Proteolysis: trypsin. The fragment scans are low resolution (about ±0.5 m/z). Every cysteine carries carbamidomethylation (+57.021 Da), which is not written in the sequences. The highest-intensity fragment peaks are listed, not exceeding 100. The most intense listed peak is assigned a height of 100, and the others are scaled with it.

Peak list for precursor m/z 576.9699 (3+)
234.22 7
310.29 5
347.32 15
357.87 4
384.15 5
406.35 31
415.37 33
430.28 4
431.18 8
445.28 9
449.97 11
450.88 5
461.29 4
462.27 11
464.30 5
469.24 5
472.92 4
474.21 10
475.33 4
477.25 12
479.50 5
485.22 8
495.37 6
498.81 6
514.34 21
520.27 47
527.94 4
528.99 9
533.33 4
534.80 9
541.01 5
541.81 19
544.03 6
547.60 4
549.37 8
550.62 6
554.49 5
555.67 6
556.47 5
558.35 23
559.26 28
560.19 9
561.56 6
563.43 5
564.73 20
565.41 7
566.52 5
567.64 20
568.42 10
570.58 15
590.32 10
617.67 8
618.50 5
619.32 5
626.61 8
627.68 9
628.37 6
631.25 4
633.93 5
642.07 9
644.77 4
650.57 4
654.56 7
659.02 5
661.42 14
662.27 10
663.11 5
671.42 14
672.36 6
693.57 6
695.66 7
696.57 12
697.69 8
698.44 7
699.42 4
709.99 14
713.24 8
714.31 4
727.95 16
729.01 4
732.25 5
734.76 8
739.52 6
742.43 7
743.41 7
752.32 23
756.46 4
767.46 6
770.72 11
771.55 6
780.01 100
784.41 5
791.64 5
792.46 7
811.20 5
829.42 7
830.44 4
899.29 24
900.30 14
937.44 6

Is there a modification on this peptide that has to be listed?
Negative.

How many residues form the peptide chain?
Residues: 18.

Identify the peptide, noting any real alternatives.
AVPNIGEANAMALATASK - 99%

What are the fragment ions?
y2 = 234.22, y4 = 406.35, y5 = 477.25, b5 = 495.37, b11++ = 534.80, y6 = 590.32, y13++ or b13-H2O++ = 617.67, y7 = 661.42, b8 = 752.32, y16++ = 780.01, y8 = 792.46, y17++ = 829.42, b10 = 937.44

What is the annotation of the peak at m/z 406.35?
That peak, m/z 406.35, is y4: the last 4 residues (TASK), charge 1+.

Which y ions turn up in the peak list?
y2, y4, y5, y6, y7, y8, y16 and y17.

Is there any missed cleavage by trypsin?
None.

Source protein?
pyridoxal 5'-phosphate synthase (CGI_10028532, K1QPQ6), residues 144 to 161 (not unique: other genes encoding it, 1).